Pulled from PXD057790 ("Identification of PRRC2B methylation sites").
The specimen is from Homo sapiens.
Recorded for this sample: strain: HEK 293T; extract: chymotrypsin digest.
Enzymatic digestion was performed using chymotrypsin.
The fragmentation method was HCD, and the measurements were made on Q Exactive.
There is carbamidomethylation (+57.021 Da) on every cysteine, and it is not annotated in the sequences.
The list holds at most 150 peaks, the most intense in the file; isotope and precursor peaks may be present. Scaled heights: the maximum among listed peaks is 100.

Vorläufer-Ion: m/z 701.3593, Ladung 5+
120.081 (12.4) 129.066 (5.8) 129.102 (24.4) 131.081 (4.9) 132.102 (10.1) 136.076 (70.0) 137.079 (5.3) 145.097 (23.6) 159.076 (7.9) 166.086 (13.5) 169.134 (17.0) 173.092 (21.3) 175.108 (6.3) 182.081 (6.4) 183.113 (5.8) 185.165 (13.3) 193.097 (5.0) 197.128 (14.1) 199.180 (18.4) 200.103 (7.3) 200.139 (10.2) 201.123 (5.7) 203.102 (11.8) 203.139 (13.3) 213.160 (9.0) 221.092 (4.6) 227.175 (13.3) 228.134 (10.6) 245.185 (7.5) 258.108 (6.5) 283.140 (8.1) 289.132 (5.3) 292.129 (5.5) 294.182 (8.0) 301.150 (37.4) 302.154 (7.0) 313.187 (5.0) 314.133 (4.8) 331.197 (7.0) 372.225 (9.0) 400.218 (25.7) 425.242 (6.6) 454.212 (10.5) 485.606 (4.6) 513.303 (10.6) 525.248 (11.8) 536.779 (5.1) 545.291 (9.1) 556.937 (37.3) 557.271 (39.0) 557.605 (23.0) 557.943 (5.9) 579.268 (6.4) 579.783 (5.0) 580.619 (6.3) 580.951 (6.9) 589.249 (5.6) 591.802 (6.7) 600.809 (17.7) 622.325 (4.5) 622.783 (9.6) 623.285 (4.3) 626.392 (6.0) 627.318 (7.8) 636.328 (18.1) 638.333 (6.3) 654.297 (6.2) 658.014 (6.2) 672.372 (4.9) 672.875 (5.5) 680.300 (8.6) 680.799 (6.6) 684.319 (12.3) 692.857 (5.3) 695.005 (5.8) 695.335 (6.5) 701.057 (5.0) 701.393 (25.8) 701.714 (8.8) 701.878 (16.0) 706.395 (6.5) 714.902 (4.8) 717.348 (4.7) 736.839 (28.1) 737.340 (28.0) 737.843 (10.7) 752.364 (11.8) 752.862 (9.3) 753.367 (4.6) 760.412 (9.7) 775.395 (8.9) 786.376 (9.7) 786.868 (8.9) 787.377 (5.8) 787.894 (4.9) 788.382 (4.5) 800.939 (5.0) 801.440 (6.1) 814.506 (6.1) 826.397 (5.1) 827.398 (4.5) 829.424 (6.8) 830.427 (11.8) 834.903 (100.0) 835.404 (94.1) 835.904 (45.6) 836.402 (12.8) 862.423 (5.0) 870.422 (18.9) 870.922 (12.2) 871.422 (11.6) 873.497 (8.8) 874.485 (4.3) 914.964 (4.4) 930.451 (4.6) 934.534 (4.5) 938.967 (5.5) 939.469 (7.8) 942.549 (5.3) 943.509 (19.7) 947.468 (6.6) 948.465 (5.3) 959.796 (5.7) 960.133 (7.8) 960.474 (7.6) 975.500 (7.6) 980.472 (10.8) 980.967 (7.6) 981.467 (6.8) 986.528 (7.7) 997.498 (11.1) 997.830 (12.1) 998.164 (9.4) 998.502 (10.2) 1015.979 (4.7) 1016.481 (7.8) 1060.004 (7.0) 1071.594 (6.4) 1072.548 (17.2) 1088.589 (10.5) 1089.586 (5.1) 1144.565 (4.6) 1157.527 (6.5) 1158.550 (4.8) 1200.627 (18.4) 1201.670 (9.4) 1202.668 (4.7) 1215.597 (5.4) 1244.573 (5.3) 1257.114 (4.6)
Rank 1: TAQVIILNHPGQISAGYAPVLDCHTAHIACKF
Certainty: 0.99
Alternative assignments: -
Formula: C156H244N44O44S2
Error: -1.4 ppm
Explained intensity: 66%
Bond coverage: 22 of 31
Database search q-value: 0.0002
Neutral mass: 3501.760 Da
Annotation:
y14^2+ 834.903
y14^2+ isotope 835.404
imm. Y 136.076
y14^2+ 2nd isotope 835.904
y14^3+ isotope 557.271
b3 301.150
y14^3+ 556.937
y12^2+ 736.839
y12^2+ isotope 737.340
b4 400.218
a2 145.097
y14^3+ 2nd isotope 557.605
b2 173.092
y15^2+ 870.422
int II-CO 199.180
int PV-CO 169.134
int PV 197.128
y1 166.086
int VI-CO 185.165
int II 227.175
y14^2+ 3rd isotope 836.402
imm. F 120.081
y15^2+ isotope 870.922
y27^3+ isotope 997.830
y4 525.248
y15^2+ 2nd isotope 871.422
y27^3+ 997.498
y17^2+ 980.472
y12^2+ 2nd isotope 737.843
b5 513.303
int QV 228.134
y3 454.212
int QV-CO 200.139
y27^3+ 3rd isotope 998.502
y13^2+ 786.376
y10^2+ 622.783
y27^3+ 2nd isotope 998.164
int VI 213.160
a4 372.225
y6 775.395
y11^2+ 680.300
b3-H2O 283.140
y2 294.182
int SA 159.076
y18^2+ isotope 1016.481
y26^3+ isotope 960.133
y17^2+ isotope 980.967
y26^3+ 2nd isotope 960.474
int AQ 200.103
b3 isotope 302.154
y15^3+ isotope 580.951
y17^2+ 2nd isotope 981.467
y8 947.468
int PVLD 425.242
y11^2+ isotope 680.799
y5 638.333
y15^3+ 580.619
b16^2+ isotope 801.440
b6 626.392
y14^3+ 3rd isotope 557.943
int IS-H2O 183.113
int AG 129.066
int IS 201.123
y26^3+ 959.796
int AGY 292.129
y10 1244.573
y8 isotope 948.465
int CK 289.132
imm. Y isotope 137.079
y14-NH3^2+ 826.397
int GY-CO 193.097
b16^2+ 800.939
int SA-CO 131.081
y18^2+ 1015.979
y8-NH3 930.451
int GY 221.092
y23^2+ 1257.114
y10^2+ isotope 623.285